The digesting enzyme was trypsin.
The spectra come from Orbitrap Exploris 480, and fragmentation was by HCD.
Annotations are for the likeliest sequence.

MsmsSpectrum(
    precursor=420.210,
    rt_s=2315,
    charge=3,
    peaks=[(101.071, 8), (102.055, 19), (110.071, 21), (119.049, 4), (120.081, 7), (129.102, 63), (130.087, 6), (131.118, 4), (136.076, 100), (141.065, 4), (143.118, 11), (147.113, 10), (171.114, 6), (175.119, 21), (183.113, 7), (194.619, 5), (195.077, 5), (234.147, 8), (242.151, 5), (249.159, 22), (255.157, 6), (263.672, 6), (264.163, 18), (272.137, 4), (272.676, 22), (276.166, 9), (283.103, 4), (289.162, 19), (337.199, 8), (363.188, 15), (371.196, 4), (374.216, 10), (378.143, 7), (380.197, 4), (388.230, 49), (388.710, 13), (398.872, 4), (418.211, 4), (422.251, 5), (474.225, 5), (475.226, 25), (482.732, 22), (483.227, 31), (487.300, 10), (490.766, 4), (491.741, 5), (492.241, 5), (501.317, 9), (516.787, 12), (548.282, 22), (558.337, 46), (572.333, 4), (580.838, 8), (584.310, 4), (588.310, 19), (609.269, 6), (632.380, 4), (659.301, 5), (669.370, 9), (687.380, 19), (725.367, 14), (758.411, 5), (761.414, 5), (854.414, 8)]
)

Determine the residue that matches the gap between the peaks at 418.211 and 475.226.
Measured gap 57.015 versus residue mass 57.021: a match to glycine (G).

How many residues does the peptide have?
The peptide is 10 residues long.

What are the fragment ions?
y1 +R 175.119, y3 +NE 418.211, y4 +G 475.226, y5 +L 588.310, y6 +H 725.367, y6++ 363.188, y7 +E 854.414, y8++ +Q 491.741, y9++ +L 548.282, y8-H2O++ 482.732, y8-NH3++ 483.227, a2 249.159, internal LQE 371.196, immonium Q 101.071, immonium E 102.055, immonium H 110.071, immonium Y 136.076, y8++ 13C 492.241

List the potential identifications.
YLQEHLGNER
How sure: 0.95
Likely also present: KKESVEGLVNR/3 at m/z 420.24, with y2 289.162, y3 388.230, y4 501.317, y5 558.337, y6 687.380